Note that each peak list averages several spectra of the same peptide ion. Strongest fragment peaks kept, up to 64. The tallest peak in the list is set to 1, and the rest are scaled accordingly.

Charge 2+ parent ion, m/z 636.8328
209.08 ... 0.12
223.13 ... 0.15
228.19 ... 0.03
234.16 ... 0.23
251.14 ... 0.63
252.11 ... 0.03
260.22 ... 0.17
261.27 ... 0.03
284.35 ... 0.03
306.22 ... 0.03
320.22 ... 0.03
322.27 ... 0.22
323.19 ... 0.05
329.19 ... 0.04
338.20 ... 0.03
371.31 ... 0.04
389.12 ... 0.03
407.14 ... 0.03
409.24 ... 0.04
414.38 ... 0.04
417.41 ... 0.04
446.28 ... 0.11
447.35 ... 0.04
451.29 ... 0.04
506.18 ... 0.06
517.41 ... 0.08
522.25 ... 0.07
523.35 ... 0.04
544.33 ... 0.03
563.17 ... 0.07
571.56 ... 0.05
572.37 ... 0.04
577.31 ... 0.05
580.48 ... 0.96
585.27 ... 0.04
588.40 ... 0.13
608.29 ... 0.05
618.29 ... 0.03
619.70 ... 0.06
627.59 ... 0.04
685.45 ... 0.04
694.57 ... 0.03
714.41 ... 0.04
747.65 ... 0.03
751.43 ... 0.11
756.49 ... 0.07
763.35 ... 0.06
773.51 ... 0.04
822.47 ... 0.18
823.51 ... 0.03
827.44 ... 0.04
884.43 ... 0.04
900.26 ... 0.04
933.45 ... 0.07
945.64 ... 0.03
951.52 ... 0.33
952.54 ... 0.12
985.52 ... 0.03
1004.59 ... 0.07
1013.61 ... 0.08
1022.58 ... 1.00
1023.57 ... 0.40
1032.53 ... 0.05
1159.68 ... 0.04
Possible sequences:
#1 IHAEAYAAGELK	99%
Modifications: none | Calculated monoisotopic mass: 1271.6510 Da | Explained intensity: 79% | Backbone bonds with an ion: 10 of 11
Fragment matches:
| m/z | ion |
|---|---|
| 223.13 | a2+ |
| 234.16 | b2-NH3+ |
| 251.14 | b2+ |
| 260.22 | y2+ |
| 322.27 | b3+ |
| 371.31 | y3-H2O+ |
| 446.28 | y4+ |
| 447.35 | y4+ isotope |
| 451.29 | b4+ |
| 517.41 | y5+ |
| 522.25 | b5+ |
| 580.48 | y11++ |
| 588.40 | y6+ |
| 685.45 | b6+ |
| 751.43 | y7+ |
| 756.49 | b7+ |
| 822.47 | y8+ |
| 823.51 | y8+ isotope |
| 827.44 | b8+ |
| 884.43 | b9+ |
| 933.45 | y9-H2O+ |
| 951.52 | y9+ |
| 952.54 | y9+ isotope |
| 985.52 | a10+ |
| 1004.59 | y10-H2O+ |
| 1013.61 | b10+ |
| 1022.58 | y10+ |
| 1023.57 | y10+ isotope |
| 1159.68 | y11+ |

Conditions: Source species: Escherichia coli. Which fragmentation method? HCD. Expect fragment mass errors of up to 0.5 m/z.